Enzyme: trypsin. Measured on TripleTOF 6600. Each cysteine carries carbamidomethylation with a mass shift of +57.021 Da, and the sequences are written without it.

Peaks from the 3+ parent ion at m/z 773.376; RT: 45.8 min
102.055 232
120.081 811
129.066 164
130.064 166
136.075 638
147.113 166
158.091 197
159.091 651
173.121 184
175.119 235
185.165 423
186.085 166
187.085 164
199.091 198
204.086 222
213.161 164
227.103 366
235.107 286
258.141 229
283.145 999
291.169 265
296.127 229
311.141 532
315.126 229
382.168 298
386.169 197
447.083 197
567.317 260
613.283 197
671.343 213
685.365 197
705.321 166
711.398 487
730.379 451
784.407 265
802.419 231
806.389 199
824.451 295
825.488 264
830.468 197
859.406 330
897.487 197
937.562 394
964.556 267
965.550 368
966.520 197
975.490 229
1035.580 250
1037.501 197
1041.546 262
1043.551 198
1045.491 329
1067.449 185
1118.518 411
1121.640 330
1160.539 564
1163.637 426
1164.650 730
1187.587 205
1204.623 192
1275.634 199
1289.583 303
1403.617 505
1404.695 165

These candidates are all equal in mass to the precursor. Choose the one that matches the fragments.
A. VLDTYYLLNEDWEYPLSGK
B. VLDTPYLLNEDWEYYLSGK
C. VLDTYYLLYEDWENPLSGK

Option: B; peptide: VLDTPYLLNEDWEYYLSGK.

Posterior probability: 99%
Peak identities: 102.055 immonium E, 136.075 immonium Y, 147.113 y1, 159.091 immonium W, 185.165 a2, 213.161 b2, 291.169 y3, 567.317 y5, 671.343 b6-18, 730.379 y6, 802.419 b7, 806.389 y13-18^2, 859.406 y7, 1045.491 y8, 1160.539 y9, 1289.583 y10, 1403.617 y11